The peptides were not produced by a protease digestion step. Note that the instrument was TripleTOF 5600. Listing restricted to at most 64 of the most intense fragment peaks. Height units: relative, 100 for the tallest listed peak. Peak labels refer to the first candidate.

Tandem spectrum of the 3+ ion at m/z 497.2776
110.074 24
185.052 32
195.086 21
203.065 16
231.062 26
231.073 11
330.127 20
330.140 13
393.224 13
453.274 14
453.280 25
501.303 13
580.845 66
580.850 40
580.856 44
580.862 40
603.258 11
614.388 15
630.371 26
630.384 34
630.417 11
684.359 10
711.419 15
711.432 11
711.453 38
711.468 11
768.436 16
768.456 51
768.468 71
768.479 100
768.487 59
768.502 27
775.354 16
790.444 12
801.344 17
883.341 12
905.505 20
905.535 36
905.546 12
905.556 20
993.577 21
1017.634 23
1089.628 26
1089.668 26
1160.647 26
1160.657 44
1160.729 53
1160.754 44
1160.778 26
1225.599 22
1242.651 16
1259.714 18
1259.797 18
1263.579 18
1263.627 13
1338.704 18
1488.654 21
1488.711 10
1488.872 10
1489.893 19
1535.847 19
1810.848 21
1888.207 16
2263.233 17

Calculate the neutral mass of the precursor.
1488.811 Da, where the mass equals 3 times (m/z − 1.00728).

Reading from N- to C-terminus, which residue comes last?
It is leucine or isoleucine (L/I).

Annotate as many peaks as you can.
{"614.388": "y5", "711.453": "y6 +P", "768.468": "y7 +G", "905.535": "y8 +H", "453.274": "y8++", "1089.668": "y10 +AL", "580.850": "y11++ +A", "630.384": "y12++ +V", "231.062": "b2 +DD", "330.127": "b3 +V", "501.303": "y9-NH3++", "203.065": "a2", "393.224": "internal AALH", "110.074": "imm H"}

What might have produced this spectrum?
DDVAALHGPVVRQL
ID confidence: 99%